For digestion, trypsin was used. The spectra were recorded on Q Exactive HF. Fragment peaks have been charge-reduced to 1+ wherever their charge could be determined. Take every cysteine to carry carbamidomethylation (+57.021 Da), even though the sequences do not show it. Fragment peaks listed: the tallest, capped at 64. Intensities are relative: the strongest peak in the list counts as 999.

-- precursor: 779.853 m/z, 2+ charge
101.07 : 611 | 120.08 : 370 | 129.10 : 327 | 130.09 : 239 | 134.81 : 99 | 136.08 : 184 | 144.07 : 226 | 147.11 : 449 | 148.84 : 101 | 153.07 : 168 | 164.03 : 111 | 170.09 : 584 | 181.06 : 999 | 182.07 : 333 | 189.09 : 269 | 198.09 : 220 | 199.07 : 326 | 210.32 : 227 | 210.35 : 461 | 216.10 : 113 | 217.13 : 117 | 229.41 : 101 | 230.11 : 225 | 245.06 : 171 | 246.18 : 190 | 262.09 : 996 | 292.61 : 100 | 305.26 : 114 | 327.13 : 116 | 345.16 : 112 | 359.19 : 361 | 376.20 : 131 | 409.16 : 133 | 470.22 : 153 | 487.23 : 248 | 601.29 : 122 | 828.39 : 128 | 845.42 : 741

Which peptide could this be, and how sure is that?
NM(+15.99)FGTFPFNQPDK
Assignment confidence: firm, 99%

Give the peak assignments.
{"101.07": "immonium Q", "120.08": "immonium F", "129.10": "y1-H2O", "130.09": "y1-NH3", "147.11": "y1", "198.09": "b2-CH4SO", "245.06": "b2-NH3", "262.09": "b2", "345.16": "b3-CH4SO", "359.19": "y3", "409.16": "b3", "470.22": "y4-NH3", "487.23": "internal PFNQ", "601.29": "y5", "828.39": "y7-NH3", "845.42": "y7"}

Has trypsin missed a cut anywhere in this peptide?
None were missed.

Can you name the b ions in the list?
b2 and b3.

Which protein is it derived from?
Polyhydroxyalkanoate synthesis repressor PhaR (phaR, Q0KBP6), residues 170 to 182.